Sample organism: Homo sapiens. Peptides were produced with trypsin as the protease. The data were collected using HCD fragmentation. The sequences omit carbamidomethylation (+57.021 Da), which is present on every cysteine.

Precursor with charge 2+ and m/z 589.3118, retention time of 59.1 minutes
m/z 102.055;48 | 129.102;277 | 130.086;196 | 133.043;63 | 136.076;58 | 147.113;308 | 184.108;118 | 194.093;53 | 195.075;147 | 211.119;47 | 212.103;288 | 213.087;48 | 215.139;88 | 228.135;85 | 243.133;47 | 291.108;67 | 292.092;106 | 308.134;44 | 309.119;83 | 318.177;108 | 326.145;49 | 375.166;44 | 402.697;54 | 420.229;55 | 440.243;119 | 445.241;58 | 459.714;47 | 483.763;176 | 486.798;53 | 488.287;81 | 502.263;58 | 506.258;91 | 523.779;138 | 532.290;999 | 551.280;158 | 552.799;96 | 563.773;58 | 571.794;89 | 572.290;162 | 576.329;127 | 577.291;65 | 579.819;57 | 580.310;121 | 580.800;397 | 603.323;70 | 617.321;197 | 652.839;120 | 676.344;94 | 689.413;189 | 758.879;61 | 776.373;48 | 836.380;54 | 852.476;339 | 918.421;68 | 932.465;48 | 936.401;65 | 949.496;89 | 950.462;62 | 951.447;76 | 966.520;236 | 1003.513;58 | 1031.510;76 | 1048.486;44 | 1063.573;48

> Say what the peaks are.
147.113 y1+, 420.229 y3+, 576.329 y4+, 689.413 y5+, 852.476 y6+, 966.520 y7+, 483.763 y7++, 1063.573 y8+, 532.290 y8++, 212.103 b2+, 326.145 b3+, 918.421 b7+, 459.714 b7++, 1031.510 b8+, 129.102 y1-H2O+, 130.086 y1-NH3+, 949.496 y7-NH3+, 523.779 y8-NH3++, 194.093 b2-H2O+, 195.075 b2-NH3+, 308.134 b3-H2O+, 309.119 b3-NH3+, 184.108 a2+, 1003.513 a8+, 580.310 precursor-H2O++, 580.800 precursor-NH3++, 375.166 int PNY, 133.043 Imm-C(cam), 136.076 Imm-Y

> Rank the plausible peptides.
1. NPNYIRCIK, secure, 99%

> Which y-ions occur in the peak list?
y1, y3, y4, y5, y6, y7 and y8.

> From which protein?
Unconventional myosin-Ib (MYO1B, O43795), residues 589 to 597.

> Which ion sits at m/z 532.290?
At m/z 532.290: y8++, corresponding to the last 8 residues (PNYIRCIK), charge 2+.

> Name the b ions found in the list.
b2, b3, b7 and b8.